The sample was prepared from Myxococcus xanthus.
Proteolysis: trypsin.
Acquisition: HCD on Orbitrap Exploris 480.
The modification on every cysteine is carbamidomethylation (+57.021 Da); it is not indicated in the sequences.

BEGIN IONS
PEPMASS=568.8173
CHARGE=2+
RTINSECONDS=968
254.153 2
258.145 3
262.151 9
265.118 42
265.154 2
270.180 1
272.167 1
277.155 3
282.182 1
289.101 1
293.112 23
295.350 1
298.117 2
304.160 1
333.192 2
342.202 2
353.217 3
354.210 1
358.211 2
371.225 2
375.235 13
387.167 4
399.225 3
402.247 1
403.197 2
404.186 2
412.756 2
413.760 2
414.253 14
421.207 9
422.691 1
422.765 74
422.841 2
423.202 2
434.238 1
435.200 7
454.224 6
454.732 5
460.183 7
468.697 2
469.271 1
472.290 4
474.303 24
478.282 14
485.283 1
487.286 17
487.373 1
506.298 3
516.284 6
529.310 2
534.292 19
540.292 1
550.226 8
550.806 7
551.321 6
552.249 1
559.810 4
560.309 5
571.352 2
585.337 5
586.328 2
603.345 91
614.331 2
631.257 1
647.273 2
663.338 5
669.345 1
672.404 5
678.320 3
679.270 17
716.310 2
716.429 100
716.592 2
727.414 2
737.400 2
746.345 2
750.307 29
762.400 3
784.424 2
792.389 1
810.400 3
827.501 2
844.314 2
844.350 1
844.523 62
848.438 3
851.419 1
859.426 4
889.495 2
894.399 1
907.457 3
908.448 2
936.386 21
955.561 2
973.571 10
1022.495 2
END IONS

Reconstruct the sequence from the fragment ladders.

Precursor at m/z 568.8173 and 2+, hence neutral mass 1135.620 Da.

Stepping through the y ions from the C-terminus, beginning from water plus a proton (19.018):
y2 262.151: +243.133 = perhaps D + K, or R + S (order unknown)
y3 375.235: +113.084 = L/I
y4 474.303: +99.068 = V
y5 603.345: +129.042 = E
y6 716.429: +113.084 = L/I
y7 844.523: +128.094 = K
y8 973.571: +129.048 = E
Last y ion to whole peptide (MH+): 163.06 = Y

b fragments, read from the N-terminus, starting with one proton (1.007):
b2 293.112: +292.105 = perhaps E + Y (order unknown)
b3 421.207: +128.095 = K
b4 534.292: +113.085 = L/I
b5 663.338: +129.046 = E
b6 762.400: +99.062 = V
From: last b ion; to: whole peptide (MH+ - H2O); difference: 356.22 = a stretch that the mass alone does not identify

That gives YEKLEVL{243.133}; these steps do not settle the rest. Leu and Ile weigh the same, so both are written L.

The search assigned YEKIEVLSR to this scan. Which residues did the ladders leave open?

243.133 Da is SR, whose residues add up to 243.133.
Its calculated mass is 1135.624 Da, and the precursor gives 1135.620.

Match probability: 99%
Matched peaks: 258.145 int EK, 262.151 y2, 265.118 a2, 293.112 b2, 342.202 int IEV, 353.217 int EKI-H2O, 358.211 y3-NH3, 371.225 int EKI, 375.235 y3, 403.197 b3-H2O, 413.760 y7-H2O²⁺, 414.253 y7-NH3²⁺, 421.207 b3, 422.765 y7²⁺, 474.303 y4, 478.282 y8-H2O²⁺, 487.286 y8²⁺, 506.298 a4, 516.284 b4-H2O, 534.292 b4, 559.810 precursor-H2O²⁺, 560.309 precursor-NH3²⁺, 585.337 y5-H2O, 603.345 y5, 663.338 b5, 716.429 y6, 762.400 b6, 827.501 y7-NH3, 844.523 y7, 955.561 y8-H2O, 973.571 y8
Probably co-isolated: AEWAEDMER (2+), giving 304.160 y2, 387.167 b3, 435.200 y3, 550.226 y4, 679.270 y5, 750.307 y6, 936.386 y7